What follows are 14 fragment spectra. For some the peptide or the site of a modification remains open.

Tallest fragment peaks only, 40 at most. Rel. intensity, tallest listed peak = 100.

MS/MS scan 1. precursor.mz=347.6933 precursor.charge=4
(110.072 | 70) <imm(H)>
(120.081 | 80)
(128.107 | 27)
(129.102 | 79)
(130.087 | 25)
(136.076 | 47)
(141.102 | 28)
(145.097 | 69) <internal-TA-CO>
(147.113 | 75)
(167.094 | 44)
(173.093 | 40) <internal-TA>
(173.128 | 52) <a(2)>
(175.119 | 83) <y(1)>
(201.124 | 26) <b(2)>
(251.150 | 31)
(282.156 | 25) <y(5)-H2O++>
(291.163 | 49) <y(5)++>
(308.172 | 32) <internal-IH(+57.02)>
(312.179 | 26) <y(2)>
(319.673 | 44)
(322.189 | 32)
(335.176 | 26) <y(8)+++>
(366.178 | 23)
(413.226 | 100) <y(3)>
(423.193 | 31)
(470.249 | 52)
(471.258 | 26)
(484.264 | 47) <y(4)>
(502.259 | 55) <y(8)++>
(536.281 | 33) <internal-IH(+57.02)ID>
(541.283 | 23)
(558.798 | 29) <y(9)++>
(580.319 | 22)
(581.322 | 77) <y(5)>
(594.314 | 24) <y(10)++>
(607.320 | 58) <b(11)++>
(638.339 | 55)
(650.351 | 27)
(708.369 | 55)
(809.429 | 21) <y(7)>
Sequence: VTAIH(+57.02)IDPATHR
Confidence: 70%

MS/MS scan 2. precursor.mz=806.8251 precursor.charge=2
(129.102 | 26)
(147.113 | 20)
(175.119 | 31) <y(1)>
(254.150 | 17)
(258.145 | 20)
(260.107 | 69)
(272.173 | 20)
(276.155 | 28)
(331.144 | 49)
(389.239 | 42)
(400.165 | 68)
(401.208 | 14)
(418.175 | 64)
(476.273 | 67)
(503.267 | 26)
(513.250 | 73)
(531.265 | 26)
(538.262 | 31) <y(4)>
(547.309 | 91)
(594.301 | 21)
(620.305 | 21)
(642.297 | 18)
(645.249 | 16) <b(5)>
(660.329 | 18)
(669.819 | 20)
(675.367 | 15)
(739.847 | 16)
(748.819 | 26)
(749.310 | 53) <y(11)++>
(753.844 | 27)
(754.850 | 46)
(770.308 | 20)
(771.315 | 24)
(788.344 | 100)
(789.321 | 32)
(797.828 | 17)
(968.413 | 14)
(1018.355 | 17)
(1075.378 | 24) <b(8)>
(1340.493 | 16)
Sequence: DREEDE(+57.02)EDAYER
Confidence: 15%
Alternatives: DREEDEE(+57.02)DAYER (prob. 15%); DREEDEED(+57.02)AYER (prob. 5%)
Localization is not certain.

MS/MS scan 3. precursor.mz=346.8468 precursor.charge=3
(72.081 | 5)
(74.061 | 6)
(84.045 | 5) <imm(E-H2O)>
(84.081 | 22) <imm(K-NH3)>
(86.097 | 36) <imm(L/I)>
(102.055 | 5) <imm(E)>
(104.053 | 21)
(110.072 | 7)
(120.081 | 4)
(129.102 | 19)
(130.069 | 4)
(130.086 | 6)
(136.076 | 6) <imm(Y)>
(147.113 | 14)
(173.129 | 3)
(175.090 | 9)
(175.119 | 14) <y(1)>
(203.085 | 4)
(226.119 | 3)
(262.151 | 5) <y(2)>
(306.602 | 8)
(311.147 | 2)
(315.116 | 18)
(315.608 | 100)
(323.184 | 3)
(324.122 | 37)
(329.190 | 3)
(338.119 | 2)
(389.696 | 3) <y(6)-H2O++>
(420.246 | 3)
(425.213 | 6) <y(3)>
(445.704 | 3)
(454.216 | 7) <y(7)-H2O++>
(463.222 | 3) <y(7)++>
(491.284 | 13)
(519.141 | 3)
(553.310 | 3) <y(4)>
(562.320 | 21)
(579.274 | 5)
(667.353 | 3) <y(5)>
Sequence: IEENKYSR
Confidence: 95%
Mass error: +4.2 ppm
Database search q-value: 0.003
Protein match: Heterogeneous nuclear ribonucleoprotein U (HNRNPU, Q00839)
Peptide ends: one end was not made by the enzyme

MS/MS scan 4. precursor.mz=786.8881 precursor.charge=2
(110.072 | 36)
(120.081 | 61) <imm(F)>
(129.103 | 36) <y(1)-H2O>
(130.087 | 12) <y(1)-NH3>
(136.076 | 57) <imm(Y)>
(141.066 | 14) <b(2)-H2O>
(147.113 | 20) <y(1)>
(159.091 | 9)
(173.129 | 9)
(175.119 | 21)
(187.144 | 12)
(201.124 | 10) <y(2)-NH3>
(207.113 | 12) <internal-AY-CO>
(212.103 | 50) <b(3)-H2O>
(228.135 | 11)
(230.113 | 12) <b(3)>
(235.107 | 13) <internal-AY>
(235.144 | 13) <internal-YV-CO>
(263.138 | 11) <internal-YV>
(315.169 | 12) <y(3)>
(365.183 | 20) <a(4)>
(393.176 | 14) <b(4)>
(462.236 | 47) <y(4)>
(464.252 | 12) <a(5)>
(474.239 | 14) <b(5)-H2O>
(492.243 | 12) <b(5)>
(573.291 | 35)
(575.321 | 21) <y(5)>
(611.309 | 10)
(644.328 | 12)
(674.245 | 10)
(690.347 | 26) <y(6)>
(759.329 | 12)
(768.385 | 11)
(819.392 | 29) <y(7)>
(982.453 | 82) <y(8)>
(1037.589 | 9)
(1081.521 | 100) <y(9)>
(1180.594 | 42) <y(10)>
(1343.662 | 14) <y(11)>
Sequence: GTAYVVYEDIFD(-18.01)AK
Confidence: 90%
Mass error: +6.9 ppm
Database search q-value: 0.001
Protein match: Splicing factor 3B subunit 6 (SF3B6, Q9Y3B4)

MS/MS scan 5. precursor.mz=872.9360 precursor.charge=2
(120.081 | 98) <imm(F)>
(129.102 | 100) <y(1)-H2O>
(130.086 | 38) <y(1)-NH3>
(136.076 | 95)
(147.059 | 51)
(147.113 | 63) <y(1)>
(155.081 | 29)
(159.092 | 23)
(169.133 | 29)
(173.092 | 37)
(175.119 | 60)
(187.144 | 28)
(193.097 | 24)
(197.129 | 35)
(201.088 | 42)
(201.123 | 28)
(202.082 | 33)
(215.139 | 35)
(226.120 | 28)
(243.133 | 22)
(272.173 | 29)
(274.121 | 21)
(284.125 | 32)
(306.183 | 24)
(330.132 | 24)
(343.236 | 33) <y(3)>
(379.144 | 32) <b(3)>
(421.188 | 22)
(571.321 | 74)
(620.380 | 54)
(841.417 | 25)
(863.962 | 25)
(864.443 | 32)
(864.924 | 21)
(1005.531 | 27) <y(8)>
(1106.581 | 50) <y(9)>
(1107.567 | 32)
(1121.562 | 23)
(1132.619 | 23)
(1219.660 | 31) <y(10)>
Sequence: GFC(+71.04)FITFKEEEPVK
Confidence: 40%

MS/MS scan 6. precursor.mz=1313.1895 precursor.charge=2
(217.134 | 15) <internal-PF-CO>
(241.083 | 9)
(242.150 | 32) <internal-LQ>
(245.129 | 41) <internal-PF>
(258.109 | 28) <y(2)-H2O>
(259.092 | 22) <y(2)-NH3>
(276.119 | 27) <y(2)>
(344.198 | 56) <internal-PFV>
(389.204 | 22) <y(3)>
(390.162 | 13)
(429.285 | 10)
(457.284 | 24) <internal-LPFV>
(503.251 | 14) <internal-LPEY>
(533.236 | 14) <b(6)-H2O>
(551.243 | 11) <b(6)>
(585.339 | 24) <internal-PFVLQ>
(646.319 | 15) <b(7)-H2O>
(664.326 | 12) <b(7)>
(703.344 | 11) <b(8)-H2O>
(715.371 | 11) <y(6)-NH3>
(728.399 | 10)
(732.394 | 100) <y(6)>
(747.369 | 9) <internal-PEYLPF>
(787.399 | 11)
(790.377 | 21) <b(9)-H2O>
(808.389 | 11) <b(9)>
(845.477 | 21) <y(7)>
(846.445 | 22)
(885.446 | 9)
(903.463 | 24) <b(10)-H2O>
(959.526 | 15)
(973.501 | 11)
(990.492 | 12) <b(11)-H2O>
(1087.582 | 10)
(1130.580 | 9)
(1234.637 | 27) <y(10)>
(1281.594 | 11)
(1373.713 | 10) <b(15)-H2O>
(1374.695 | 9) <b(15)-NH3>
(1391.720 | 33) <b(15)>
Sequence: SAASYALGSISVGNLPEYLPFVLQE
Confidence: 90%
Mass error: +10.3 ppm
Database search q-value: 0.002
Protein match: Cullin-associated NEDD8-dissociated protein 1 (CAND1, Q86VP6)
Peptide ends: one end was not made by the enzyme

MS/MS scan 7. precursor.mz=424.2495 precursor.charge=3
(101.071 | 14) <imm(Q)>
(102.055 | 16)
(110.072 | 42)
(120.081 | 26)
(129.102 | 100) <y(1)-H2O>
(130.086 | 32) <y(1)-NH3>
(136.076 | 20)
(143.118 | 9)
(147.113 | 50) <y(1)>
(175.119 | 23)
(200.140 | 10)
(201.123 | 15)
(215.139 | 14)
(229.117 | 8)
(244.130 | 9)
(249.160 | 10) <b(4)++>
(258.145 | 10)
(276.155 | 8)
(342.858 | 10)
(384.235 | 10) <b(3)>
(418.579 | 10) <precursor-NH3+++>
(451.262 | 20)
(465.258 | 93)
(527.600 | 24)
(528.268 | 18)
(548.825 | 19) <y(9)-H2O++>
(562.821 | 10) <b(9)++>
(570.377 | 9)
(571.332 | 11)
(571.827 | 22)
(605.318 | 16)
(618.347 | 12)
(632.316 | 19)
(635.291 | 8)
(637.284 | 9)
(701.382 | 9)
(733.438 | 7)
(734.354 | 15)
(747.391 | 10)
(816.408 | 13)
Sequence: RQVLIRPC(+71.04)SK
Confidence: 30%

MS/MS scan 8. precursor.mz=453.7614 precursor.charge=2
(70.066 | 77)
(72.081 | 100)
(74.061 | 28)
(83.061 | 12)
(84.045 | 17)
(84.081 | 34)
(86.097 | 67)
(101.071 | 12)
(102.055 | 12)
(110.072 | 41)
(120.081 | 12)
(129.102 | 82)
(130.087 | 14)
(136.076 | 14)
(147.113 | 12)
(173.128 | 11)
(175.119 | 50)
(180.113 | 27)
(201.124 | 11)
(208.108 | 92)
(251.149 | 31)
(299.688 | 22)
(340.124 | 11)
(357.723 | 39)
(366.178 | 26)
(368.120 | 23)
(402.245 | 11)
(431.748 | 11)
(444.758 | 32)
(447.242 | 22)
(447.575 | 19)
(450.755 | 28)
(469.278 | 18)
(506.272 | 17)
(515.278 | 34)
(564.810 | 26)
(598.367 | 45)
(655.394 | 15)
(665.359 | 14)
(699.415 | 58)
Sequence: unknown

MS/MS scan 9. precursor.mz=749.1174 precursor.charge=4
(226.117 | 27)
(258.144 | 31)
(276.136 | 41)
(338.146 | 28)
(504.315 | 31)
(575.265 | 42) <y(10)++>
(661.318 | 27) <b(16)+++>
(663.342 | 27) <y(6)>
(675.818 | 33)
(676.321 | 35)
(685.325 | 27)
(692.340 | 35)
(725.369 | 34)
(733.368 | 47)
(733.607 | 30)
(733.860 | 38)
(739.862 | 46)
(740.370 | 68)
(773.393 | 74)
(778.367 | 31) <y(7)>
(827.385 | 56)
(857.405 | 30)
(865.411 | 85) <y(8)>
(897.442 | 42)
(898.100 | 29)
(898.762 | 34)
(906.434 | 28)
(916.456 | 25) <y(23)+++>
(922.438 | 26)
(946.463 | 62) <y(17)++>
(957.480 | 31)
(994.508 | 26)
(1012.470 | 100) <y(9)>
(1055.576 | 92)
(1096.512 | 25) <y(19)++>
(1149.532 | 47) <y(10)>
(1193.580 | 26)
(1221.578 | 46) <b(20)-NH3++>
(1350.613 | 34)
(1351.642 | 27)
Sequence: M(+15.99)VH(+57.02)FLTHYADKIESVHFSDQFSGPK
Confidence: 20%
Alternatives: M(+15.99)VHFLTH(+57.02)YADKIESVHFSDQFSGPK (prob. 10%)
Localization is not certain.

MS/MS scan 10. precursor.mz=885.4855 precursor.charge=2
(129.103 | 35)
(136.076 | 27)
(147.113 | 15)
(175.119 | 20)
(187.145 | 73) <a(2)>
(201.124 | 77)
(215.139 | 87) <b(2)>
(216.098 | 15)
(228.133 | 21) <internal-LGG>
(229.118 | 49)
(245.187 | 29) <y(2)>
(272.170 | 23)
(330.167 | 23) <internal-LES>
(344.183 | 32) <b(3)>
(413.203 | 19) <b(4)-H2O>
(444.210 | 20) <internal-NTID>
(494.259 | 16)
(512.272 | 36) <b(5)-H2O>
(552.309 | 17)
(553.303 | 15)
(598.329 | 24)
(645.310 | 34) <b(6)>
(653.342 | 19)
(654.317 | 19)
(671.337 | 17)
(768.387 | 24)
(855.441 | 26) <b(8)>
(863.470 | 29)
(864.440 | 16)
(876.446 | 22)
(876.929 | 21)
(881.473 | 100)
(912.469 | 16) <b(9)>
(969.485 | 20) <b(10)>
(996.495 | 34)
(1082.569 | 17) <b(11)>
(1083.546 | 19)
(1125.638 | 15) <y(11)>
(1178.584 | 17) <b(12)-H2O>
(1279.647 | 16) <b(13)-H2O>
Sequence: TLESVDPLGGLNTIDIL
Confidence: 99%
Mass error: +6.0 ppm
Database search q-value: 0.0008
Protein match: Dynamin-1-like protein (DNM1L, O00429)
Peptide ends: one end was not made by the enzyme

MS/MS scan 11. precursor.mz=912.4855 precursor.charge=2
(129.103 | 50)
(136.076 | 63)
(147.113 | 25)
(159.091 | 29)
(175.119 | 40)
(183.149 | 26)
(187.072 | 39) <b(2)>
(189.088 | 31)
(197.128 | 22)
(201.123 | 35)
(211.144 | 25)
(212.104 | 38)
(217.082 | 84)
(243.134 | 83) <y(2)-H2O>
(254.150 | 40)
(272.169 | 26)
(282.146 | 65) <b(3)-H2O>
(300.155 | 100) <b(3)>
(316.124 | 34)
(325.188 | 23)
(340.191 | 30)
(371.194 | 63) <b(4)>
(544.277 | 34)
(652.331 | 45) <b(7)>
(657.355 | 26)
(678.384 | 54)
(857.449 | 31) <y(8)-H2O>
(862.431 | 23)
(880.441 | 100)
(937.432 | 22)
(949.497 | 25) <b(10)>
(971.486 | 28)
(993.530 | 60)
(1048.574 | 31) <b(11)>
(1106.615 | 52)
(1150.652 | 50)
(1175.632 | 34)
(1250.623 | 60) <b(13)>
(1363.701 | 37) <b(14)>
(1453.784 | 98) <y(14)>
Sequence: EGLAPPSPSLVSDLLSEL
Confidence: 90%
Mass error: +0.0 ppm
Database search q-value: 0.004
Protein match: Protein bicaudal D homolog 2 (BICD2, Q8TD16)
Peptide ends: one end was not made by the enzyme

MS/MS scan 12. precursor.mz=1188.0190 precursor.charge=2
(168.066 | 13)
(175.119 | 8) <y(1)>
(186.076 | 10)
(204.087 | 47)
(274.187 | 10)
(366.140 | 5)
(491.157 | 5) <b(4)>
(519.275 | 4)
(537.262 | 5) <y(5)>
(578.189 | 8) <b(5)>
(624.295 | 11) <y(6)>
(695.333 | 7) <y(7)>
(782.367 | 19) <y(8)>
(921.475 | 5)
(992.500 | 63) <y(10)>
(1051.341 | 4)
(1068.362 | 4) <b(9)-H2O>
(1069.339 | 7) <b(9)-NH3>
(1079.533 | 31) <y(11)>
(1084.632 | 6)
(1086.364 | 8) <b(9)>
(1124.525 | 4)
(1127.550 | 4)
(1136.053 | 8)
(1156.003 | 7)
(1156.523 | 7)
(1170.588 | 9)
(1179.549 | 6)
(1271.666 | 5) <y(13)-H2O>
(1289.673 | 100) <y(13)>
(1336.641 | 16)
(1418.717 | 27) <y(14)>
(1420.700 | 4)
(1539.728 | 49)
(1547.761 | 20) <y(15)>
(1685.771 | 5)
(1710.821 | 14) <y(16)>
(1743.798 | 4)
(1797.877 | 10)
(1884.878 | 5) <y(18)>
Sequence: C(+71.04)SDNSSYEEPLSPISASSSTSR
Confidence: 70%

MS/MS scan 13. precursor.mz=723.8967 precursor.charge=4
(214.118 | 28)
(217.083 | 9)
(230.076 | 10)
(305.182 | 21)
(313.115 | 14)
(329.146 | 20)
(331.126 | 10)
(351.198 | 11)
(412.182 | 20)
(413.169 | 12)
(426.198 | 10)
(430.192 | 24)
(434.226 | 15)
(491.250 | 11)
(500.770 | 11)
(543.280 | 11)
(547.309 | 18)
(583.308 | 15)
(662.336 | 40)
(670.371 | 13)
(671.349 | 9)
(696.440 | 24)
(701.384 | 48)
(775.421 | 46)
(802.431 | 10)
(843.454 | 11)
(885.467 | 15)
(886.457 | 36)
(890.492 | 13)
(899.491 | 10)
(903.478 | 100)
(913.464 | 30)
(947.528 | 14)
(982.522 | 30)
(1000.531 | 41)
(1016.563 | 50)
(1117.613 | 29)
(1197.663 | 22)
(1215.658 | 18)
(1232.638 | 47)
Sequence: unidentified

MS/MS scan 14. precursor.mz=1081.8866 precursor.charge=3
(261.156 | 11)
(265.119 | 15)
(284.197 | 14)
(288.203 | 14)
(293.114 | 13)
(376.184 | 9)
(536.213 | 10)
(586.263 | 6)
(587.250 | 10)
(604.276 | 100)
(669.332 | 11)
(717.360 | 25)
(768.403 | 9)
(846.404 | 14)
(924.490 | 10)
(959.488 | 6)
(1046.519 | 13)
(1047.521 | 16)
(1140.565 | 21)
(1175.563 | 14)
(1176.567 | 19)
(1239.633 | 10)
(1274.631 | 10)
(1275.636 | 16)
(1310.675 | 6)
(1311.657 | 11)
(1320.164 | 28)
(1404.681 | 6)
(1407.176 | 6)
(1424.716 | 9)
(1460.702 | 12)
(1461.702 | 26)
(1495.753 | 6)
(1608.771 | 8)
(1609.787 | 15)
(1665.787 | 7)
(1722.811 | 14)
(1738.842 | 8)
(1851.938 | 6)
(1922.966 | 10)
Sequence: unidentified

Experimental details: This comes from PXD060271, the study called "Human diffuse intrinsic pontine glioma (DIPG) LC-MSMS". Sample source (organism): Homo sapiens. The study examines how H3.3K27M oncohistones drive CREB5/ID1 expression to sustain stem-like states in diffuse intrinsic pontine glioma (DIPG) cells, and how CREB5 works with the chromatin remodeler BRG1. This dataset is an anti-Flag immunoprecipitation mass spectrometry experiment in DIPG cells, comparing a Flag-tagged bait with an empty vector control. Whole cell lysates pulled down with anti-Flag affinity gel; eluates run on SDS-PAGE, Coomassie-stained, all bands excised and in-gel digested; LC-MS/MS on Q Exactive HF; proteins searched against human UniProt at 1% FDR. Sample conditions: material: cells; extract: anti-Flag immunoprecipitation. The digestion used trypsin. Setup: Q Exactive HF, HCD.